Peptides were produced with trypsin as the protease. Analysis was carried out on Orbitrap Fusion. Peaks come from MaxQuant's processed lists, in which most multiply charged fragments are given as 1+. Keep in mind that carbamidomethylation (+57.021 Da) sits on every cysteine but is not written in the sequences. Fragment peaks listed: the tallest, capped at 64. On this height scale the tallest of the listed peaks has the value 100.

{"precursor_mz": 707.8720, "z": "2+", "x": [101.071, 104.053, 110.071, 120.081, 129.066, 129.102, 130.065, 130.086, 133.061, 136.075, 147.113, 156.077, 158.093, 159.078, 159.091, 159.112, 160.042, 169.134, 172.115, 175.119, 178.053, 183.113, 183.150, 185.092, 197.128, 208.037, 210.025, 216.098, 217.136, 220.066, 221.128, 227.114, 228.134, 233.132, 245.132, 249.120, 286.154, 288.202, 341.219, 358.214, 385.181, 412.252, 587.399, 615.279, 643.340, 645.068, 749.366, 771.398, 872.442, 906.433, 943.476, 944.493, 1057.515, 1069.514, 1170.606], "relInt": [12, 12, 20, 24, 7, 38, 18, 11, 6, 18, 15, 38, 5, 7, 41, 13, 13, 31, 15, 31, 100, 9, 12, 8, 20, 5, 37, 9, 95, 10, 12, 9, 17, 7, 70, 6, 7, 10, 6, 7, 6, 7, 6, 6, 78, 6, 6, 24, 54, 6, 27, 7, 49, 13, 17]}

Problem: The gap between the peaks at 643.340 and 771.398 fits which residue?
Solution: A difference of 128.058 is observed; it matches glutamine (Q), residue mass 128.059.

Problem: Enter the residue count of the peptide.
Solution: Number of residues: 12.

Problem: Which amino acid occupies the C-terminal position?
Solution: R (arginine).

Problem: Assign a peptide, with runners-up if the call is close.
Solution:
1) MLINATQPEELR, probability 0.99

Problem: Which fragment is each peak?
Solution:
101.071  imm. Q
104.053  imm. M
158.093  y1-17
175.119  y1
217.136  a2
228.134  int(IN)
245.132  b2
288.202  y2
341.219  int(LIN)
358.214  b3
412.252  int(LINA)
643.340  y5
771.398  y6
872.442  y7
943.476  y8
1057.515  y9
1170.606  y10

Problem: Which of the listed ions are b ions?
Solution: b2 and b3.

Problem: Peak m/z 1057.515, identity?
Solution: You are looking at y9 at m/z 1057.515, which corresponds to the last 9 residues (NATQPEELR), charge 1+.

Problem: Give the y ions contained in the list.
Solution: y1, y2, y5, y6, y7, y8, y9 and y10.